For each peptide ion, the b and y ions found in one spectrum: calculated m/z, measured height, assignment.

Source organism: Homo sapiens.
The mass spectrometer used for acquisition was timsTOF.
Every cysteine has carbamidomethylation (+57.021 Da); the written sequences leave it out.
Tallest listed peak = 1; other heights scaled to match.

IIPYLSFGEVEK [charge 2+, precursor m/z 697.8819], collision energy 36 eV
276.16 [0.36] y2; 375.22 [0.20] y3; 487.29 [0.14] b4; 504.27 [0.32] y4; 561.29 [0.22] y5; 708.36 [0.36] y6; 795.39 [0.45] y7; 908.47 [1.00] y8;
1071.54 [0.59] y9; 1168.59 [0.13] y10; 1248.65 [0.09] b11

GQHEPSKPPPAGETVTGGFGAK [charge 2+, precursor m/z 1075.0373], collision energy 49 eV
452.19 [0.91] b4; 636.27 [0.83] b6; 637.33 [0.71] y7; 736.40 [1.00] y8; 764.37 [0.85] b7; 861.42 [0.84] b8; 1023.51 [0.82] y11; 1288.65 [0.49] y14;
1385.71 [0.27] y15

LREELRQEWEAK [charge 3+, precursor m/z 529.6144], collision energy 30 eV
347.19 [0.28] y3; 399.24 [0.49] b3; 463.26 [0.32] b7(2+); 527.79 [0.53] b8(2+); 528.28 [0.83] b4; 530.28 [0.78] y8(2+); 533.27 [0.46] y4; 620.83 [1.00] b9(2+);
659.33 [0.35] y10(2+); 662.31 [0.28] y5; 685.35 [0.56] b10(2+); 720.87 [0.55] b11(2+); 790.37 [0.15] y6; 1059.56 [0.05] y8

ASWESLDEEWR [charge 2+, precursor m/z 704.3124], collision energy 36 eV
361.20 [0.34] y2; 474.20 [0.30] b4; 490.24 [0.52] y3; 561.23 [0.05] b5; 619.28 [0.28] y4; 734.31 [0.42] y5; 789.34 [0.46] b7; 847.39 [0.66] y6;
934.43 [1.00] y7; 1047.43 [0.17] b9; 1063.47 [0.42] y8; 1249.55 [0.05] y9; 1336.58 [0.28] y10

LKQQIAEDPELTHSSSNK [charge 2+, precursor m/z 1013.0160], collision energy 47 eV
261.16 [0.89] y2; 370.24 [0.90] b3; 498.30 [0.11] b4; 522.25 [0.71] y5; 659.31 [1.00] y6; 760.36 [0.65] y7; 811.47 [0.81] b7; 926.49 [0.69] b8;
1214.56 [0.31] y11

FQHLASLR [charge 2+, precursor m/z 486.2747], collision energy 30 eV
375.24 [0.48] y3; 413.19 [0.24] b3; 446.27 [0.61] y4; 526.28 [0.34] b4; 559.36 [1.00] y5; 696.42 [0.70] y6; 824.47 [0.11] y7

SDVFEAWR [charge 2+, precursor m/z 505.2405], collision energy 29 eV
302.13 [0.56] b3; 432.24 [0.60] y3; 561.28 [0.42] y4; 708.35 [1.00] y5; 922.44 [0.38] y7

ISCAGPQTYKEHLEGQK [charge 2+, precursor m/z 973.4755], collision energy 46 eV
461.24 [1.00] y4; 574.32 [0.59] y5; 586.27 [0.66] b6; 711.38 [0.77] y6; 815.37 [0.70] b8; 968.52 [0.24] y8

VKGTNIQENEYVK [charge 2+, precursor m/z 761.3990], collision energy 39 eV
409.24 [0.61] y3; 500.28 [0.53] b5; 538.29 [0.63] y4; 613.37 [0.43] b6; 652.33 [1.00] y5; 741.43 [0.37] b7; 781.37 [0.32] y6; 870.47 [0.62] b8;
909.43 [0.37] y7; 1022.52 [0.24] y8; 1136.56 [0.59] y9; 1276.62 [0.22] b11; 1294.63 [0.30] y11

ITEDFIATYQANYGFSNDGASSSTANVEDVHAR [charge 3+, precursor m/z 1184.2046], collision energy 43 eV
459.21 [0.20] b4; 482.28 [0.68] y4; 597.31 [0.49] y5; 599.79 [0.65] y11(2+); 606.28 [0.44] b5; 719.36 [0.43] b6; 722.34 [0.59] y14(2+); 726.35 [0.23] y6;
790.40 [0.55] b7; 891.45 [0.58] b8; 982.44 [0.43] y19(2+); 1010.95 [0.30] y20(2+); 1092.48 [0.37] y21(2+); 1149.50 [0.40] y22(2+); 1182.57 [0.17] b10; 1185.02 [0.64] y23(2+);
1198.58 [0.21] y11; 1253.60 [0.18] b11; 1330.58 [0.83] y25(2+); 1381.11 [0.17] y26(2+); 1416.63 [1.00] y27(2+); 1530.71 [0.24] b13

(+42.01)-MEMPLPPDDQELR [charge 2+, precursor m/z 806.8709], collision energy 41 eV
303.10 [0.45] b2; 417.25 [0.23] y3; 434.14 [0.37] b3; 531.19 [0.37] b4; 545.30 [0.58] y4; 644.28 [0.06] b5; 660.33 [0.32] y5; 741.33 [0.39] b6;
775.36 [0.36] y6; 838.38 [0.20] b7; 872.41 [0.61] y7; 969.46 [1.00] y8; 1082.55 [0.44] y9; 1179.60 [0.16] y10

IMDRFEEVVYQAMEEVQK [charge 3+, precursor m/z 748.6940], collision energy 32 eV
275.17 [0.47] y2; 374.24 [0.28] y3; 461.21 [1.00] b7(2+); 503.28 [0.09] y4; 510.74 [0.41] b8(2+); 560.28 [0.56] b9(2+); 563.27 [0.37] y9(2+); 612.80 [0.25] y10(2+);
632.33 [0.31] y5; 663.33 [0.53] b5; 741.36 [0.45] b12(2+); 763.37 [0.38] y6; 834.40 [0.34] y7; 921.41 [0.12] b7; 962.46 [0.16] y8; 1000.48 [0.16] y16(2+);
1020.48 [0.21] b8; 1119.55 [0.25] b9; 1125.52 [0.18] y9; 1224.59 [0.10] y10; 1282.61 [0.14] b10; 1410.67 [0.09] b11